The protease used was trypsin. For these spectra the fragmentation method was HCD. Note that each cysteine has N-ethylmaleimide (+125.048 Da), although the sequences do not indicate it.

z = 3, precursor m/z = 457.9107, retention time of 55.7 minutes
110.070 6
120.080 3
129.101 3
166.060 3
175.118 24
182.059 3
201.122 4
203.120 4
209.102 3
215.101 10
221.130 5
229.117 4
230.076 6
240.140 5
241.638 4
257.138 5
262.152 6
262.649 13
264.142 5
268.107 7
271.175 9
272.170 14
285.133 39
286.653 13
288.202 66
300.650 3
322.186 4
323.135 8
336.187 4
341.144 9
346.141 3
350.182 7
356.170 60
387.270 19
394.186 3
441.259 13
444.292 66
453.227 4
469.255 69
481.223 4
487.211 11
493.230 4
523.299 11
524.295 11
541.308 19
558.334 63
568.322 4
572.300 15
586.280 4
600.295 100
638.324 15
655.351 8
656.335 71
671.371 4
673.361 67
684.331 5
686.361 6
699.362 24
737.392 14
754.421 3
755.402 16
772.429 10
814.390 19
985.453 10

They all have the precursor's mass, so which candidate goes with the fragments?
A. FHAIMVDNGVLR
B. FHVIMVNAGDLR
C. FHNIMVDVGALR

A, which is FHAIMVDNGVLR. Matches (b and y ions) = 17 for A, 3 for B and 3 for C.

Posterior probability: 99%
Peak assignments: 110.070 Imm-H, 120.080 Imm-F, 175.118 y(1), 209.102 int. HA, 215.101 int. VD, 230.076 int. DN, 257.138 a(2), 271.175 y(2)-NH3, 285.133 b(2), 288.202 y(2), 300.650 b(5)++, 322.186 int. HAI, 346.141 int. MVD, 350.182 b(6)++, 356.170 b(3), 387.270 y(3), 441.259 a(4), 444.292 y(4), 453.227 int. HAIM, 469.255 b(4), 493.230 b(9)++, 541.308 y(5)-NH3, 558.334 y(5), 572.300 a(5), 600.295 b(5), 655.351 y(6)-H2O, 656.335 y(6)-NH3, 671.371 a(6), 673.361 y(6), 686.361 precursor++, 699.362 b(6), 754.421 y(7)-H2O, 755.402 y(7)-NH3, 772.429 y(7), 814.390 b(7), 985.453 b(9)